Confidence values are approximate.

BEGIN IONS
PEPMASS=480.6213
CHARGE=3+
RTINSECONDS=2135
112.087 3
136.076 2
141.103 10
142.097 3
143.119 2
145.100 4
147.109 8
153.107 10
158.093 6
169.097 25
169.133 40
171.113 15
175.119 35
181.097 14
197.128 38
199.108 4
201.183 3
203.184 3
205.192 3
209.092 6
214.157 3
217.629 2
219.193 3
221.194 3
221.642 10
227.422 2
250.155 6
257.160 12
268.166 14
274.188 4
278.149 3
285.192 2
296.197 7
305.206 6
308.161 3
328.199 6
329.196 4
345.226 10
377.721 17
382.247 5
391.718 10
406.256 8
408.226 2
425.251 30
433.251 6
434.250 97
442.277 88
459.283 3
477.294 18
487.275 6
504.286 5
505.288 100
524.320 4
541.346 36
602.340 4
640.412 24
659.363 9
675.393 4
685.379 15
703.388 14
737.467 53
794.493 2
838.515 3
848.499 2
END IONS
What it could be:
#1 (itraq8)-EAPTPVVPAVR 0.99
Molecular formula: C58[13C]7H110N17[15N]O18 | Calculated mass: 1438.8451 Da | Precursor error: -2.1 ppm | Share of listed intensity explained: 84% | Bonds covered: 10 of 10 | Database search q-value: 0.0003 | Stretches of unproven order: none
Peak assignments:
  112.087 immonium R-NH3
  141.103 internal AP-CO
  143.119 internal AV-CO
  158.093 y1-NH3
  169.097 internal AP
  169.133 internal PV-CO
  171.113 internal AV
  175.119 y1
  181.097 internal PT-H2O
  197.128 internal PV
  199.108 internal PT
  221.642 y4 2+
  257.160 y2-NH3
  268.166 internal VPA
  274.188 y2
  296.197 internal PVV
  328.199 y3-NH3
  345.226 y3
  406.256 a1
  425.251 y4-NH3
  434.250 b1
  442.277 y4
  459.283 y9-H2O 2+
  477.294 a2
  505.288 b2
  524.320 y5-NH3
  541.346 y5
  602.340 b3
  640.412 y6
  675.393 a4
  685.379 b4-H2O
  703.388 b4
  737.467 y7
  838.515 y8

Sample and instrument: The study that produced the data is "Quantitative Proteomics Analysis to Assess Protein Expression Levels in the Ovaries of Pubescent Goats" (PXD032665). Source species: Capra hircus. Sample details: strain: Anhui white goat; material: ovary; itraq mix: prepubertal and pubertal ovaries. Proteolysis: trypsin. The instrument used was Q Exactive HF.